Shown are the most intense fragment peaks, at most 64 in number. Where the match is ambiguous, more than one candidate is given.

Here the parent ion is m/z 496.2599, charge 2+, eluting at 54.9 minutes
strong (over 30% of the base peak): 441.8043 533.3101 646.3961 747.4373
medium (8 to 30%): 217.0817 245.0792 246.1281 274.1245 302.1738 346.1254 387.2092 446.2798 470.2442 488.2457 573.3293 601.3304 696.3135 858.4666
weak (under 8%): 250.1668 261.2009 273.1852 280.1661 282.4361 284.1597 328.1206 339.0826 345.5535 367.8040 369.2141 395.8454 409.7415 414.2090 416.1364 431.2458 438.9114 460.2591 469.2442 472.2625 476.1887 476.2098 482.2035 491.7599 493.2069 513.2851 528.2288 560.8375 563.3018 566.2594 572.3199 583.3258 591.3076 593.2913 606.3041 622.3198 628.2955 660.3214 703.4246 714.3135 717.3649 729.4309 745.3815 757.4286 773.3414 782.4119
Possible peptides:
1. DETISWIK | 95%
Mods: none
Calculated monoisotopic mass: 990.5022 Da
Precursor mass error: +3.1 ppm
Matched intensity: 45%
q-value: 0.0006
Precursor neutral mass: 990.505 Da
Peptide ends: one end was not made by the enzyme
Order not shown by the fragments: D1-E2, W6-K8
Fragment annotation: 217.0817 = a2 | 245.0792 = b2 | 284.1597 = int(TIS-H2O) | 302.1738 = int(TIS) | 346.1254 = b3 | 446.2798 = y3 | 528.2288 = b5-H2O | 533.3101 = y4 | 646.3961 = y5 | 714.3135 = b6-H2O | 729.4309 = y6-H2O | 747.4373 = y6 | 858.4666 = y7-H2O

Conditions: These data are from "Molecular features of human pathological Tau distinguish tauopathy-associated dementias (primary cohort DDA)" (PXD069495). Species sampled: Homo sapiens. Conditions of this sample: material: cerebral cortex; clinical group: Alzheimer disease; extract: sarkosyl-insoluble fraction. Digestion protease: trypsin. Analysis was carried out on timsTOF Pro.